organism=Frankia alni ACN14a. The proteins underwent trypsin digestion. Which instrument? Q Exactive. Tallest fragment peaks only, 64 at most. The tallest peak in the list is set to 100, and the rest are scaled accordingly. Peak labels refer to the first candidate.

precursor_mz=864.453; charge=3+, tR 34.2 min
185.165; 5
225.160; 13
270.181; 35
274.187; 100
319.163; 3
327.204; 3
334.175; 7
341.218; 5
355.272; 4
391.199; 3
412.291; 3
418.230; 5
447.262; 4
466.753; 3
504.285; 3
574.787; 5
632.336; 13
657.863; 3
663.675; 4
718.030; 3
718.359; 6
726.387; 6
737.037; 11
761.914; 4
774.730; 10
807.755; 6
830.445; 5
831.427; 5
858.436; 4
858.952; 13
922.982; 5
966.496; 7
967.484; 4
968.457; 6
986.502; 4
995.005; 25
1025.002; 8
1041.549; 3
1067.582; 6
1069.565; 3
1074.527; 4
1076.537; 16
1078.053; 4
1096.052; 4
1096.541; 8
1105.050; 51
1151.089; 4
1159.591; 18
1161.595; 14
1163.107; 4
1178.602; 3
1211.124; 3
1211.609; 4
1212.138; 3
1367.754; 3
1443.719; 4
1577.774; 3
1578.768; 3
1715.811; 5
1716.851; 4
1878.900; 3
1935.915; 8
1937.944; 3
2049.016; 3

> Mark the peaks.
y(2): 274.187
y(6): 632.336
y(12)++: 657.863
y(13)++: 726.387
y(14)++: 761.914
y(15)++: 830.445
y(16)++: 858.952
y(18)++: 966.496
y(19)++: 995.005
y(20)++: 1076.537
y(21)++: 1105.050
y(22)++: 1161.595
y(22)+++: 774.730
y(23)++: 1211.124
y(23)+++: 807.755
y(24)+++: 831.427
b(3): 270.181
b(23)++: 1159.591
y(19)-NH3++: 986.502
y(21)-H2O++: 1096.052
y(21)-NH3++: 1096.541
b(23)-NH3++: 1151.089
parent-H2O+++: 858.436
internal IGY: 334.175
internal LNL: 341.218
internal IGYG: 391.199

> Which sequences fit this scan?
VAVIGYGSQGHAHALNLRDSGVDVR
Confidence: 99%